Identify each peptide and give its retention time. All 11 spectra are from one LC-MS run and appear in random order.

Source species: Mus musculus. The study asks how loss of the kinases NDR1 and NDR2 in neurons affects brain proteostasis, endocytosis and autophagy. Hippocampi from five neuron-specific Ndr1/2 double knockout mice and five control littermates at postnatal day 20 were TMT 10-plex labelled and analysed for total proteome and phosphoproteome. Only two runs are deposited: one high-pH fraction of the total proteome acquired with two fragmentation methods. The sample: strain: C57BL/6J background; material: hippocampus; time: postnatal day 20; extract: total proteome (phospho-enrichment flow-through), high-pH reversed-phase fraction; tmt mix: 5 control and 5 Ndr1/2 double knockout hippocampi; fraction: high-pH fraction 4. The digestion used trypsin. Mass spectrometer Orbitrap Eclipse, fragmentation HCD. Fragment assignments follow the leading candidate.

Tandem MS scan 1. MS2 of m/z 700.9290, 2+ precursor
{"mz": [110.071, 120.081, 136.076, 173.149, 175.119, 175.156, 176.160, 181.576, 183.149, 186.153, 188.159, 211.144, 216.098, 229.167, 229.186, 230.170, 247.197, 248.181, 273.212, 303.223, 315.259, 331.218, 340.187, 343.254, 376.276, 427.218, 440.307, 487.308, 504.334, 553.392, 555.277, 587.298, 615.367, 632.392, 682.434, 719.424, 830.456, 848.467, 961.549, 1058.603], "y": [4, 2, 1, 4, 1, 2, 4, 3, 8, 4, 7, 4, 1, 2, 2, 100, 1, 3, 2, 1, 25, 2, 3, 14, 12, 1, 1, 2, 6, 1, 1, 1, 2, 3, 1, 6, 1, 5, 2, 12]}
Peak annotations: 230.17 whole tag | 315.26 a1 | 343.25 b1 | 376.28 y1 | 1058.60 y7 | 719.42 y4 | 504.33 y2 | 848.47 y5 | 340.19 int PIE | 632.39 y3 | 487.31 y2-NH3 | 615.37 y3-NH3 | 961.55 y6 | 830.46 y5-H2O | 440.31 b2 | 682.43 b4 | 553.39 b3 | 555.28 int PIESQ | 427.22 int PIES
Candidate: (+229.16)-IPIESQQK(+229.16)
Match confidence: secure
Retention time: 61.2 min

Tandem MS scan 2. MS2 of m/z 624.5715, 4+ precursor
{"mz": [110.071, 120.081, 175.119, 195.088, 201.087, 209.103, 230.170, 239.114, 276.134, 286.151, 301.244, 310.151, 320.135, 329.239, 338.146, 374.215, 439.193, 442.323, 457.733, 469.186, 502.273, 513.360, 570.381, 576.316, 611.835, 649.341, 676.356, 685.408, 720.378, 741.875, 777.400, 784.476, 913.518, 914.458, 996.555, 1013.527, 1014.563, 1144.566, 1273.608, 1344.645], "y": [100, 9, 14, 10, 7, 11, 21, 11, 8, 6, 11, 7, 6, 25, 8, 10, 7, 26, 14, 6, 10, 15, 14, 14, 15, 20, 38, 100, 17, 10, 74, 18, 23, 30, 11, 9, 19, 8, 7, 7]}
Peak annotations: 685.41 b5 | 110.07 H immonium | 777.40 y7 | 676.36 b11 2+ | 914.46 y8 | 442.32 b2 | 329.24 b1 | 913.52 b7 | 230.17 whole tag | 649.34 y5 | 1014.56 b8 | 784.48 b6 | 720.38 y6 | 513.36 b3 | 611.84 b10 2+ | 175.12 y1 | 457.73 y8 2+ | 576.32 b9 2+ | 570.38 b4 | 301.24 a1 | 239.11 int TH | 996.56 b8-H2O | 209.10 int HA | 502.27 y4 | 741.88 b12 2+ | 195.09 int HG | 374.22 y3 | 120.08 F immonium | 1013.53 y9 | 276.13 int FQ | 1144.57 y10 | 338.15 int HAE | 201.09 int AE | 1273.61 y11 | 1344.65 y12 | 439.19 int ETHA | 310.15 int THA | 320.14 int HAE-H2O | 469.19 int HAEM | 286.15 y2-NH3
Candidate: (+229.16)-VLAGDVETHAEMVHGAFQAQR
Match confidence: secure
Retention time: 79.0 min

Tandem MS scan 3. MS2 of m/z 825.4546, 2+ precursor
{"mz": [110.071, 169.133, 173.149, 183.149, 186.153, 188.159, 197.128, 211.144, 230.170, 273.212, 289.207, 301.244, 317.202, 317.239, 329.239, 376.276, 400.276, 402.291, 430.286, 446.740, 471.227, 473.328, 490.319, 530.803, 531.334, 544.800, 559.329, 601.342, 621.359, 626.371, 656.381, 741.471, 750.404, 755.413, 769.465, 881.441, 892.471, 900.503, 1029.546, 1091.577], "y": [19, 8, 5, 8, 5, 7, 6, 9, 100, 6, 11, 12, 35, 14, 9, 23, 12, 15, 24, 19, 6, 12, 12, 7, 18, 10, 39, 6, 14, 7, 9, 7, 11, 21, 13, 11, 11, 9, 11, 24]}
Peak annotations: 230.17 whole tag | 559.33 b3 | 317.20 b1 | 430.29 b2 | 1091.58 y7 | 376.28 y1 | 531.33 a3 | 402.29 a2 | 621.36 y3 | 769.47 b5 | 490.32 y2 | 289.21 a1 | 1029.55 b7 | 750.40 y4 | 881.44 y5 | 900.50 b6 | 656.38 b4 | 211.14 int PL | 183.15 int PL-CO | 741.47 a5 | 471.23 int EPLM
Candidate: (+229.16)-SLEPLMEMNK(+229.16)
Match confidence: secure
Retention time: 105.2 min

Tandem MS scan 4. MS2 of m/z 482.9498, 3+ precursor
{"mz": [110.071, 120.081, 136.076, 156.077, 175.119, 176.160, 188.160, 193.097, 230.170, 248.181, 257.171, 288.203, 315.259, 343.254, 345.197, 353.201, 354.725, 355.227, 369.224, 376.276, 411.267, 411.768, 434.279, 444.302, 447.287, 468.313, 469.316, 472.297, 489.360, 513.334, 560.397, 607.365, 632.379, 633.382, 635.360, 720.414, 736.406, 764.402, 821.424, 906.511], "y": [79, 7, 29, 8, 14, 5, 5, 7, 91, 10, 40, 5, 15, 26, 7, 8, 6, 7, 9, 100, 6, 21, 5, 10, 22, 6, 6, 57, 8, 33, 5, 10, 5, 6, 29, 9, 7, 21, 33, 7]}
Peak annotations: 376.28 y1 | 230.17 whole tag | 110.07 H immonium | 472.30 b2 | 257.17 y2 2+ | 821.42 b5 | 513.33 y2 | 136.08 Y immonium | 635.36 b3 | 343.25 b1 | 764.40 b4 | 315.26 a1 | 444.30 a2 | 607.37 a3 | 736.41 a4
Candidate: (+229.16)-LEYEGLHK(+229.16)
Match confidence: secure
Retention time: 63.0 min

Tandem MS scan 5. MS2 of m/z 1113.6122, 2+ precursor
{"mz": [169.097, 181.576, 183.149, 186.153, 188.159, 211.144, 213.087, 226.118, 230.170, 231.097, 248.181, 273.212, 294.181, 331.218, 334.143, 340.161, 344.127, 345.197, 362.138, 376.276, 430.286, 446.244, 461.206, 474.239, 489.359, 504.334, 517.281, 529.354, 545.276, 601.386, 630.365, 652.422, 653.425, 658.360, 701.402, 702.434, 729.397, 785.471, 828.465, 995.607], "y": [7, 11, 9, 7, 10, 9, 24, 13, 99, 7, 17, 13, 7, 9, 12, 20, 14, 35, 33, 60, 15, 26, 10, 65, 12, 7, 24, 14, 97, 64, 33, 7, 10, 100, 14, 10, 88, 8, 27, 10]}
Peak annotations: 658.36 b4 | 230.17 whole tag | 545.28 b3 | 729.40 b5 | 474.24 b2 | 601.39 y3 | 376.28 y1 | 345.20 b1 | 630.37 a4 | 828.47 b6 | 446.24 a2 | 517.28 a3 | 340.16 int PAGN | 701.40 a5 | 226.12 int PQ | 702.43 y4 | 995.61 y7-CH4SO | 211.14 int PL | 183.15 int PL-CO | 785.47 y5-CH4SO | 504.33 y2 | 169.10 int PA
Candidate: (+229.16)-DEALAVPAGNPLM(+15.99)TPQK(+229.16)
Match confidence: secure
Retention time: 97.2 min

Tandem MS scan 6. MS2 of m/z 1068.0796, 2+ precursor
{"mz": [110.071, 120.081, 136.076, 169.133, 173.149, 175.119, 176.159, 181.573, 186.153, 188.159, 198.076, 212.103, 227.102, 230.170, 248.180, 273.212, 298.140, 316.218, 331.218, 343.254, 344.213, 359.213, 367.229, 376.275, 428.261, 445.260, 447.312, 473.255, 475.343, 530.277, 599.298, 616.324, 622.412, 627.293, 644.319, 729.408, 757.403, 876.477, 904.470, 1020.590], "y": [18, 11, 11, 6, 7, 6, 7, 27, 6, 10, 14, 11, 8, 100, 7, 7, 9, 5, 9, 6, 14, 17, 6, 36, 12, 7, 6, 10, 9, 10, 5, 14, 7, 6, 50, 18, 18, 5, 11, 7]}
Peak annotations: 230.17 whole tag | 644.32 b4 | 376.28 y1 | 729.41 a5 | 757.40 b5 | 616.32 a4 | 344.21 b1 | 904.47 b6 | 120.08 F immonium | 530.28 b3 | 473.26 b2 | 298.14 int PEA | 475.34 y2 | 622.41 y3 | 445.26 a2 | 1020.59 y7 | 627.29 b4-NH3 | 316.22 a1 | 876.48 a6
Candidate: (+229.16)-NEGNIFPNPEATFVK(+229.16)
Match confidence: secure
Retention time: 115.6 min

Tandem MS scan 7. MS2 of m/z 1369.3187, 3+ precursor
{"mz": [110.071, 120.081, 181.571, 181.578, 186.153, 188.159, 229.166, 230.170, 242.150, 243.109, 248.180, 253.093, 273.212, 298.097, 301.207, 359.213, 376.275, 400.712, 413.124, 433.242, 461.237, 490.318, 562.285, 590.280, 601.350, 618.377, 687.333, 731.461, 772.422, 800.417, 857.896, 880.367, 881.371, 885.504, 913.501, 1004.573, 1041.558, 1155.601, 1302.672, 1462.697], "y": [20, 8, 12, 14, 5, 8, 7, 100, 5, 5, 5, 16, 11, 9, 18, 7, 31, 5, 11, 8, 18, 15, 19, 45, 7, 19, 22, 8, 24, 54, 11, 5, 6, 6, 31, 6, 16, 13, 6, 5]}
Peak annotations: 230.17 whole tag | 800.42 b5 | 590.28 b3 | 913.50 b6 | 376.28 y1 | 772.42 a5 | 687.33 b4 | 110.07 H immonium | 562.29 a3 | 618.38 y3 | 301.21 b1 | 461.24 b2 | 253.09 int HD | 1041.56 b7 | 490.32 y2 | 1155.60 b8 | 857.90 b12 2+ | 413.12 int C(+57.02)HD | 273.21 a1 | 298.10 int C(+57.02)H | 433.24 a2 | 731.46 y4 | 120.08 F immonium | 601.35 y3-NH3 | 1004.57 y6 | 885.50 a6 | 1302.67 b9 | 243.11 int QN | 242.15 int IQ | 1462.70 b10
Candidate: (+229.16)-AC(+57.02)EPIIQNFC(+57.02)HDVADNQIDSGDLMEC(+57.02)LIQNK(+229.16)
Match confidence: secure
Retention time: 151.4 min

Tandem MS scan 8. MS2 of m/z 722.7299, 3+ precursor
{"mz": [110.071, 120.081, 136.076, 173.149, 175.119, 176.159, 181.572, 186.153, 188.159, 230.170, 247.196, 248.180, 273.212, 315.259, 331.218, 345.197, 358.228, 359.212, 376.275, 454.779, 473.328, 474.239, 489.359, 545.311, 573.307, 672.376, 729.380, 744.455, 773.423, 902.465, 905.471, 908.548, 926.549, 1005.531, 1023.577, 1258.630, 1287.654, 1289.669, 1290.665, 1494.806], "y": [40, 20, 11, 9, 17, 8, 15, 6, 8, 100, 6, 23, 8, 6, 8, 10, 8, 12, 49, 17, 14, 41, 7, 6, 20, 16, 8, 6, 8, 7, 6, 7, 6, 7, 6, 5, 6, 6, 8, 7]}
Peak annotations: 230.17 whole tag | 376.28 y1 | 474.24 b2 | 573.31 b3 | 120.08 F immonium | 454.78 y6 2+ | 672.38 b4 | 359.21 b1 | 773.42 b5 | 331.22 a1 | 908.55 y6 | 902.47 b6 | 1494.81 y11 | 744.46 y5-NH3 | 545.31 a3 | 1023.58 y7 | 1258.63 b9
Candidate: (+229.16)-EDVVTEQIDFSAARK(+229.16)
Match confidence: secure
Retention time: 87.3 min

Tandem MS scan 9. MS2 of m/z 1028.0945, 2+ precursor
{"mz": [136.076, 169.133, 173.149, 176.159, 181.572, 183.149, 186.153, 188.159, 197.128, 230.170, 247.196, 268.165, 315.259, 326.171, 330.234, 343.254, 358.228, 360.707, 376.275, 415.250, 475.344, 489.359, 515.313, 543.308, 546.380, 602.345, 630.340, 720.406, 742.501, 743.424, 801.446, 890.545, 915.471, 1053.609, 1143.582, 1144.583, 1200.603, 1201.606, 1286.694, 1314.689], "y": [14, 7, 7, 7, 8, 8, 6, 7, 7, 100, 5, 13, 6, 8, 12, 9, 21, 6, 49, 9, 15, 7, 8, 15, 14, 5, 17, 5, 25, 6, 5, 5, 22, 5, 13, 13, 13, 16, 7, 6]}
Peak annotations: 230.17 whole tag | 376.28 y1 | 742.50 y5 | 915.47 b7 | 358.23 b1 | 630.34 b4 | 1201.61 b10 13C | 475.34 y2 | 543.31 b3 | 546.38 y3 | 1144.58 b9 13C | 1143.58 b9 | 268.17 int GIP | 1200.60 b10 | 330.23 a1 | 415.25 b2 | 515.31 a3 | 169.13 int PV-CO | 197.13 int PV | 743.42 b5 | 602.35 a4
Candidate: (+229.16)-QGQSLGDLDGIPVAVK(+229.16)
Match confidence: secure
Retention time: 110.7 min

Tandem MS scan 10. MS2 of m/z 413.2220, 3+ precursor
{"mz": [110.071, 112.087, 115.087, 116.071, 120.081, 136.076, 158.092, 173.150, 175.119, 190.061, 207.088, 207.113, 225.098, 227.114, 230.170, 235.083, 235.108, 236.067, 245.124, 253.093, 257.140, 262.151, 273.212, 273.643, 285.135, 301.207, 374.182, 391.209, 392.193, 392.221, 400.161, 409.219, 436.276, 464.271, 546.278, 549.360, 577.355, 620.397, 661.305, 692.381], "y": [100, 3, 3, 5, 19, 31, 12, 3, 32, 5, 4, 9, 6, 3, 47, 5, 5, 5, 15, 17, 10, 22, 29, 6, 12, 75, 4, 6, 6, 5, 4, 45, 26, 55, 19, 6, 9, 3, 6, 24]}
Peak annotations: 110.07 H immonium | 301.21 b1 | 464.27 b2 | 230.17 whole tag | 409.22 y3 | 175.12 y1 | 136.08 Y immonium | 273.21 a1 | 436.28 a2 | 692.38 b4 | 262.15 y2 | 546.28 y4 | 120.08 F immonium | 253.09 int DH | 245.12 y2-NH3 | 285.14 int HF | 158.09 y1-NH3 | 257.14 int HF-CO | 577.36 b3 | 207.11 int FS-CO | 661.31 y5 | 273.64 y4 2+ | 392.19 y3-NH3 | 225.10 int DH-CO | 391.21 y3-H2O | 549.36 a3 | 235.11 int FS | 400.16 int DHF | 112.09 R-NH3 immonium
Candidate: (+229.16)-AYLDHFSR
Match confidence: secure
Retention time: 51.7 min

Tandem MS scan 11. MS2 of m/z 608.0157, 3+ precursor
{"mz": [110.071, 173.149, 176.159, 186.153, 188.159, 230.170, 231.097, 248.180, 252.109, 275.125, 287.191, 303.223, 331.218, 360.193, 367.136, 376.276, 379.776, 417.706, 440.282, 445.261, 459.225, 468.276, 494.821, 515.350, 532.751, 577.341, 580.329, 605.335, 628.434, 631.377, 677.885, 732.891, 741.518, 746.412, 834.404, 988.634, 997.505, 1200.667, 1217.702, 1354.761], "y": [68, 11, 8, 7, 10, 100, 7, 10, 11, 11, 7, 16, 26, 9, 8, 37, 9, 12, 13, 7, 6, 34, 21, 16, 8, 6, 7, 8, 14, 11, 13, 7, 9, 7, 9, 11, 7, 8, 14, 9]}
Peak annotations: 230.17 whole tag | 110.07 H immonium | 376.28 y1 | 468.28 b2 | 331.22 b1 | 494.82 y6 2+ | 515.35 y2-NH3 | 303.22 a1 | 628.43 y3-NH3 | 1217.70 y8 | 677.89 y9 2+ | 440.28 a2 | 417.71 b5 2+ | 275.13 int HH | 988.63 y6 | 252.11 int HN | 834.40 b5 | 1354.76 y9 | 379.78 y4 2+ | 360.19 b4 2+ | 741.52 y4-NH3 | 605.34 b3 | 1200.67 y8-NH3 | 367.14 int HND | 532.75 b7 2+ | 746.41 y10 2+ | 231.10 int TE | 459.23 b6-H2O 2+ | 577.34 a3
Candidate: (+229.16)-THHNDTELIRK(+229.16)
Match confidence: secure
Retention time: 29.6 min